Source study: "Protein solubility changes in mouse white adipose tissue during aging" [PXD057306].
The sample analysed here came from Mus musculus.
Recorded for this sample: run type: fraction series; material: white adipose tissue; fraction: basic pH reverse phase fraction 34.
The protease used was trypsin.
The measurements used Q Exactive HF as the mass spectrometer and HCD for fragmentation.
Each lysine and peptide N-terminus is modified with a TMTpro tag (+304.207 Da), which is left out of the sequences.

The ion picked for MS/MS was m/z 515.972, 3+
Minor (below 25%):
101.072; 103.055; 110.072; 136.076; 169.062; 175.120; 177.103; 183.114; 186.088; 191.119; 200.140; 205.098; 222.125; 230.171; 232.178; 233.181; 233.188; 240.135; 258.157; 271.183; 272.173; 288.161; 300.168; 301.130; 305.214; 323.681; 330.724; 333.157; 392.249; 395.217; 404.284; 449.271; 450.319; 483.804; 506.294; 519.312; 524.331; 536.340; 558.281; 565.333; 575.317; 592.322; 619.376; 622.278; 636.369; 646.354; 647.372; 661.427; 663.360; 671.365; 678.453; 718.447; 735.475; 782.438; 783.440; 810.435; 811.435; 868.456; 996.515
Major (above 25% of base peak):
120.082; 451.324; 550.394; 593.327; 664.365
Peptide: SGGSAFGQVK
Probability correct: 99%
Molecular formula: C56[13C]14H114N14[15N]4O20 | Theoretical neutral mass: 1544.8808 Da | Bonds covered: 9 of 9 | Measured neutral mass: 1544.894 Da | Order not shown by the fragments: none
Identified fragments: y1 (451.324) | y2 (550.394) | y3 (678.453) | y4 (735.475) | b1 (392.249) | b2 (449.271) | b3 (506.294) | b4 (593.327) | b5 (664.365) | b6 (811.435) | b7 (868.456) | b8 (996.515) | y3-17 (661.427) | y4-17 (718.447) | b4-18 (575.317) | b5-18 (646.354) | a4 (565.333) | a5 (636.369) | a6 (783.440) | internal FG-28 (177.103) | internal GQ (186.088) | internal FG (205.098) | internal FGQ (333.157) | imm. Q (101.072) | imm. F (120.082)